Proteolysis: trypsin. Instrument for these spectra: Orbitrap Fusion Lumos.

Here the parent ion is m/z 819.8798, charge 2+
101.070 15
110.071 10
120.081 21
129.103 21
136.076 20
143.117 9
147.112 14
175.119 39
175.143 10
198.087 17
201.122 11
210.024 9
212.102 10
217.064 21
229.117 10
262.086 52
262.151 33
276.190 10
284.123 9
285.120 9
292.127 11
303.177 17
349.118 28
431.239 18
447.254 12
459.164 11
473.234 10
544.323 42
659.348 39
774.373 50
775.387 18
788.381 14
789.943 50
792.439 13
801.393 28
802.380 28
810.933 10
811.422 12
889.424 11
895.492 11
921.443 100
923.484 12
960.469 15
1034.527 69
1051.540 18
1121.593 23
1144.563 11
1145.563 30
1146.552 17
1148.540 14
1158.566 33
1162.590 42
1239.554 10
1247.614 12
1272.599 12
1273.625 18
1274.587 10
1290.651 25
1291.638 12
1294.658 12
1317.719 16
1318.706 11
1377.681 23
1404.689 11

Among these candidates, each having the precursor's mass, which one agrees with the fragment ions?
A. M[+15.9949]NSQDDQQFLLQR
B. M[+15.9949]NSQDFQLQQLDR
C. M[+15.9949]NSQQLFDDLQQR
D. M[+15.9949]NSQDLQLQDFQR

M[+15.9949]NSQQLFDDLQQR, labeled C.

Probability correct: 99%
Assignments: 101.070 (imm(Q)), 120.081 (imm(F)), 175.119 (y1), 198.087 (b2-CH4SO), 201.122 (int. DL-CO), 229.117 (int. DL), 262.086 (b2), 285.120 (b3-CH4SO), 303.177 (y2), 349.118 (b3), 431.239 (y3), 459.164 (b4-H2O), 544.323 (y4), 659.348 (y5), 774.373 (y6), 801.393 (b7-CH4SO), 921.443 (y7), 1034.527 (y8), 1144.563 (y9-H2O), 1145.563 (y9-NH3), 1162.590 (y9), 1273.625 (y10-NH3), 1290.651 (y10), 1377.681 (y11)